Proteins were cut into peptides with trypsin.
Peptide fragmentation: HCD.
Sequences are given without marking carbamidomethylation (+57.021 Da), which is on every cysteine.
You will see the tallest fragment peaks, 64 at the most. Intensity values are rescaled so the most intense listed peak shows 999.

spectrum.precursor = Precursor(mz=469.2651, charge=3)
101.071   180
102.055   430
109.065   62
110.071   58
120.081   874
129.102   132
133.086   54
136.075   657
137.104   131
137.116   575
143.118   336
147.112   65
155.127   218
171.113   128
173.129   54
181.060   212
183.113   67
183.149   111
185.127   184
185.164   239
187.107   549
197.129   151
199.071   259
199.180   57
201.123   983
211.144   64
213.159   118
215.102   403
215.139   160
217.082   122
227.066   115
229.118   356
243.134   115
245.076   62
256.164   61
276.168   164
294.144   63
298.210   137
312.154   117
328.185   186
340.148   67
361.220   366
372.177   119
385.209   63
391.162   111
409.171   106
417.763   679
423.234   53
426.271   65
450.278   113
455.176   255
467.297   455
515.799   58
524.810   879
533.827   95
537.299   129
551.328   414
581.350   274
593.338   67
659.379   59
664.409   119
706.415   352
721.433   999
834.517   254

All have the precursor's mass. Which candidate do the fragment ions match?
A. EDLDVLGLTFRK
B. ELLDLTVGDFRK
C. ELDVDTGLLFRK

A; EDLDVLGLTFRK.

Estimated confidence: fairly confident, 90%
Assigned peaks: 147.112 [y1], 450.278 [y3], 551.328 [y4], 276.168 [y4²⁺], 664.409 [y5], 721.433 [y6], 361.220 [y6²⁺], 834.517 [y7], 417.763 [y7²⁺], 467.297 [y8²⁺], 524.810 [y9²⁺], 581.350 [y10²⁺], 245.076 [b2], 129.102 [y1-H2O], 515.799 [y9-H2O²⁺], 227.066 [b2-H2O], 340.148 [b3-H2O], 455.176 [b4-H2O], 102.055 [a1], 217.082 [a2], 143.118 [LG-CO internal], 171.113 [LG internal], 185.164 [VL-CO internal], 187.107 [DV-CO internal], 197.129 [LT-H2O internal], 201.123 [DL-CO internal], 213.159 [VL internal], 215.102 [DV internal], 215.139 [LT internal], 229.118 [DL internal], 328.185 [LDV internal], 385.209 [DVLG internal], 120.081 [F immonium]